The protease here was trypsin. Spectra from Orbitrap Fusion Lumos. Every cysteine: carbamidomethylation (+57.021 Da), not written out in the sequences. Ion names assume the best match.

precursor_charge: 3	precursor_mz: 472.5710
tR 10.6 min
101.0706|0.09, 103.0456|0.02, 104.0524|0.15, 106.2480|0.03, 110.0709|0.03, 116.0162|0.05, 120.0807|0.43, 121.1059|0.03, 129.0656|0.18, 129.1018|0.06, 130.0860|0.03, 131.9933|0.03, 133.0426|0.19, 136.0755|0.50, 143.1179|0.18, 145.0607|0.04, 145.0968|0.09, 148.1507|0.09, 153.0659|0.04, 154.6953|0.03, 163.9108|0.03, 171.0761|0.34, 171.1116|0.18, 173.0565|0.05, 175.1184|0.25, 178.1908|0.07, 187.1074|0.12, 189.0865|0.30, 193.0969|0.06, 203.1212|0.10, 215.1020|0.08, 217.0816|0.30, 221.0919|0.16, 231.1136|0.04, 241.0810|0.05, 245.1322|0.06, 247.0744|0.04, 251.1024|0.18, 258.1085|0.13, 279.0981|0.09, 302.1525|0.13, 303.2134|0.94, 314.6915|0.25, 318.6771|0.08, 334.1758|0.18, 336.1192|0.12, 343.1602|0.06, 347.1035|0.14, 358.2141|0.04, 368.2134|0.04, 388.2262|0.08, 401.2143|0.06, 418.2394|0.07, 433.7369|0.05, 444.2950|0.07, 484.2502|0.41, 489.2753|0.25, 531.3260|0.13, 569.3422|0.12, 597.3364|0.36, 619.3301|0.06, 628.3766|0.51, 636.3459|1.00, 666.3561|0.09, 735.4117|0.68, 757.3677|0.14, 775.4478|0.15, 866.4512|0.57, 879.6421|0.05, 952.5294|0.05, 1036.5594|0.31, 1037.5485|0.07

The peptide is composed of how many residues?
A total of 12 residues.

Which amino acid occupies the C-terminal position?
That is arginine (R).

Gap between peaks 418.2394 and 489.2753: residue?
Delta = 71.0359; match: alanine (A) (residue mass 71.0371).

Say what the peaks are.
636.3459: y5+ | 303.2134: y2+ | 735.4117: y6+ | 866.4512: y7+ | 136.0755: imm. Y | 120.0807: imm. F | 1036.5594: y9+ | 217.0816: b2+ | 189.0865: a2+ | 489.2753: y4+ | 175.1184: y1+ | 143.1179: GL-CO internal | 334.1758: YGL internal | 171.1116: GL internal | 251.1024: DY-CO internal | 221.0919: YG internal | 104.0524: imm. M | 302.1525: GLM internal | 336.1192: DYG internal | 203.1212: MV-CO internal | 279.0981: DY internal | 318.6771: y5++ | 418.2394: y3+ | 193.0969: YG-CO internal | 401.2143: y3-NH3+ | 245.1322: LM internal | 433.7369: y7++ | 368.2134: y6++ | 231.1136: MV internal

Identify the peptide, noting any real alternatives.
1. TDYGLMVFADKR 99%

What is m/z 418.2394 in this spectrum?
Ion: y3+. m/z: 418.2394. Corresponds to the last 3 residues (DKR), charge 1+.

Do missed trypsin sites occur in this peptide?
1; cleavage was missed after K11.